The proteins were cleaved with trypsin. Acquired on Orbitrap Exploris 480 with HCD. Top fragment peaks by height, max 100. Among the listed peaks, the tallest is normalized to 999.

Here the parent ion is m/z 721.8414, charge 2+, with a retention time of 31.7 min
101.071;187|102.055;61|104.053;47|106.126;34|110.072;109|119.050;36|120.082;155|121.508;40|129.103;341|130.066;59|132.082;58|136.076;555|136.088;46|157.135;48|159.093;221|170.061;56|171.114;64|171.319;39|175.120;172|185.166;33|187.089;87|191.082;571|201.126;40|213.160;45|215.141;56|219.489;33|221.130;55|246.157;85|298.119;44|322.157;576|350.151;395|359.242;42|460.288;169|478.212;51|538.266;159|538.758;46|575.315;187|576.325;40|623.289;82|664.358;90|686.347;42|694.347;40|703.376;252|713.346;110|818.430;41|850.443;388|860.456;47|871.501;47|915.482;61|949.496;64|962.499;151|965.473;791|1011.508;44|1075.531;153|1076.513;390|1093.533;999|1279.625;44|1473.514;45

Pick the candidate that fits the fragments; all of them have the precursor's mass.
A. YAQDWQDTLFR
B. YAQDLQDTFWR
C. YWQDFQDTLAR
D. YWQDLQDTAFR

Answer: C
Matched b and y ions: 3 for A, 3 for B, 12 for C and 7 for D.

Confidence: very strong, 99%
Matched peaks: y(9) at 1093.53; y(8) at 965.47; a(2) at 322.16; Imm-Y at 136.08; b(2) at 350.15; y(9)-NH3 at 1076.51; y(7) at 850.44; y(6) at 703.38; Imm-W at 159.09; Imm-Q at 101.07; y(5) at 575.32; y(1) at 175.12; y(4) at 460.29; y(9)-H2O++ at 538.27; Imm-F at 120.08; y(9)-H2O at 1075.53; y(2) at 246.16; TL internal at 215.14; b(3) at 478.21; y(9)-NH3++ at 538.76; y(10) at 1279.63; y(3) at 359.24; y(6)-NH3 at 686.35